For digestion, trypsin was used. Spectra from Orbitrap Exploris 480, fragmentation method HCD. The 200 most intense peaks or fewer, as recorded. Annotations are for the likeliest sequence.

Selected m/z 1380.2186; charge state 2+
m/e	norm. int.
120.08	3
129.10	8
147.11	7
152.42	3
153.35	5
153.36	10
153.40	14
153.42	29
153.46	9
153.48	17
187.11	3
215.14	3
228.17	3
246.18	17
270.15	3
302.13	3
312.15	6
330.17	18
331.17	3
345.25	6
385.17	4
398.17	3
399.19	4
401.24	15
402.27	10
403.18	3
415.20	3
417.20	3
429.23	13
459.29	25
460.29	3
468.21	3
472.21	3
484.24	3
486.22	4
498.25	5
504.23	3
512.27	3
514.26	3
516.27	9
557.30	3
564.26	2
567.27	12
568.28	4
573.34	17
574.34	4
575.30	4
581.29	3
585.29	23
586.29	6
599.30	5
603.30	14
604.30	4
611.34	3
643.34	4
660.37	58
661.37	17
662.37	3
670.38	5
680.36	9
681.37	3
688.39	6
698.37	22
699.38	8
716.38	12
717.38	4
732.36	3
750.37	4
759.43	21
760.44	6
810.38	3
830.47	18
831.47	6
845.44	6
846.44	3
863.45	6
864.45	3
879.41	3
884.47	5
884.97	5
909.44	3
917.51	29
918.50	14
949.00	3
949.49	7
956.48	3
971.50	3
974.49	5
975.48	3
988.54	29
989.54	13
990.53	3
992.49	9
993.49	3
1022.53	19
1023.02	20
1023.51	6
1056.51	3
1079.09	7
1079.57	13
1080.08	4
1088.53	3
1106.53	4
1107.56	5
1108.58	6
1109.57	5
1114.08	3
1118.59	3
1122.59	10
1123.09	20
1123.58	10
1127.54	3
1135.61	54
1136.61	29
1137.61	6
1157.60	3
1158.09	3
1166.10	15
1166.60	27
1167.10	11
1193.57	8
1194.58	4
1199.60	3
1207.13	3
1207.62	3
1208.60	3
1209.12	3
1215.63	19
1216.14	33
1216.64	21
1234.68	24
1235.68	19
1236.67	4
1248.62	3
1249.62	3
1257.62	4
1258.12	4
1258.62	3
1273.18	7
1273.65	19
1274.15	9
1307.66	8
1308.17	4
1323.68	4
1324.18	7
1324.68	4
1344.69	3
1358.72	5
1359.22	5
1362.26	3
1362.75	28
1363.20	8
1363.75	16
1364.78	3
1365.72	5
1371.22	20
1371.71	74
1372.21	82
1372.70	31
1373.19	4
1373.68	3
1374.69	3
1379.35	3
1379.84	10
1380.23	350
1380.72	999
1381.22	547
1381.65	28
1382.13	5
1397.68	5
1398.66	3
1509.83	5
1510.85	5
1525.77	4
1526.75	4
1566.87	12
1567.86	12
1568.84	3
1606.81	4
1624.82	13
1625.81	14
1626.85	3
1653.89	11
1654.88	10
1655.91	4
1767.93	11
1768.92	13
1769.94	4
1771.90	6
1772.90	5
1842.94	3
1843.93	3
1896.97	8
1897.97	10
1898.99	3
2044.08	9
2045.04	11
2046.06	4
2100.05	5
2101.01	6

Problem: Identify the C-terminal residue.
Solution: The residue is lysine (K).

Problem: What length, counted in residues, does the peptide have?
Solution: The peptide has 27 residues.

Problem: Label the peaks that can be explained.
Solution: 147.11 [y1 +K]; 246.18 [y2 +V]; 345.25 [y3 +V]; 402.27 [y4 +G]; 459.29 [y5 +G]; 573.34 [y6 +N]; 660.37 [y7 +S]; 759.43 [y8 +V]; 830.47 [y9 +A]; 917.51 [y10 +S]; 988.54 [y11 +A]; 1135.61 [y12 +F]; 1234.68 [y13 +V]; 1362.75 [y14 +K]; 1509.83 [y15 +F]; 1566.87 [y16 +G]; 1653.89 [y17 +S]; 1767.93 [y18 +N]; 884.47 [y18(2+)]; 1896.97 [y19 +E]; 949.00 [y19(2+)]; 2044.08 [y20 +F]; 1022.53 [y20(2+)]; 1079.09 [y21(2+) +I]; 1122.59 [y22(2+) +S]; 1166.10 [y23(2+) +S]; 1215.63 [y24(2+) +V]; 1323.68 [y26(2+) +TD]; 215.14 [b2 +LT]; 330.17 [b3 +D]; 429.23 [b4 +V]; 516.27 [b5 +S]; 603.30 [b6 +S]; 716.38 [b7 +I]; 863.45 [b8 +F]; 992.49 [b9 +E]; 1106.53 [b10 +N]; 1193.57 [b11 +S]; 1397.68 [b13 +GF]; 1525.77 [b14 +K]; 1624.82 [b15 +V]; 1771.90 [b16 +F]; 1842.94 [b17 +A]; 2100.05 [b20 +SAV]; 1257.62 [b25(2+)]; 129.10 [y1-18]; 228.17 [y2-18]; 643.34 [y7-17]; 971.50 [y11-17]; 1118.59 [y12-17]; 1114.08 [y22-17(2+)]; 1157.60 [y23-17(2+)]; 1207.13 [y24-17(2+)]; 312.15 [b3-18]; 498.25 [b5-18]; 585.29 [b6-18]; 698.37 [b7-18]; 845.44 [b8-18]; 974.49 [b9-18]; 1088.53 [b10-18]; 1606.81 [b15-18]; 956.48 [b18-18(2+)]; 1199.60 [b24-17(2+)]; 1248.62 [b25-18(2+)]; 401.24 [a4]; 575.30 [a6]; 688.39 [a7]; 1371.22 [p-18(2+)]; 1371.71 [p-17(2+)]; 187.11 [internal VS]; 302.13 [internal DVS]; 403.18 [internal TDVS]; 120.08 [imm. F]; 331.17 [b3 M+1]; 460.29 [y5 M+1]; 574.34 [y6 M+1]; 586.29 [b6-18 M+1]; 604.30 [b6 M+1]; 661.37 [y7 M+1]; 699.38 [b7-18 M+1]; 717.38 [b7 M+1]; 760.44 [y8 M+1]; 831.47 [y9 M+1]; 846.44 [b8-18 M+1]; 864.45 [b8 M+1]; 884.97 [y18(2+) M+1]; 918.50 [y10 M+1]; 949.49 [y19(2+) M+1]; 989.54 [y11 M+1]; 993.49 [b9 M+1]; 1123.09 [y22(2+) M+1]; 1136.61 [y12 M+1]; 1137.61 [y12 M+2]; 1158.09 [y23-17(2+) M+1]; 1166.60 [y23(2+) M+1]; 1167.10 [y23(2+) M+2]; 1194.58 [b11 M+1]; 1216.14 [y24(2+) M+1]; 1216.64 [y24(2+) M+2]; 1235.68 [y13 M+1]; 1236.67 [y13 M+2]; 1258.12 [b25(2+) M+1]; 1258.62 [b25(2+) M+2]; 1324.18 [y26(2+) M+1]; 1324.68 [y26(2+) M+2]; 1363.75 [y14 M+1]; 1372.21 [p-17(2+) M+1]; 1372.70 [p-17(2+) M+2]; 1373.19 [p-17(2+) M+3]; 1625.81 [b15 M+1]; 1768.92 [y18 M+1]; 1769.94 [y18 M+2]; 1772.90 [b16 M+1]; 1843.93 [b17 M+1]; 1897.97 [y19 M+1]; 1898.99 [y19 M+2]

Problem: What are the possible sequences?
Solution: LTDVSSIFENSGFKVFASAVSNGGVVK (high, 99%)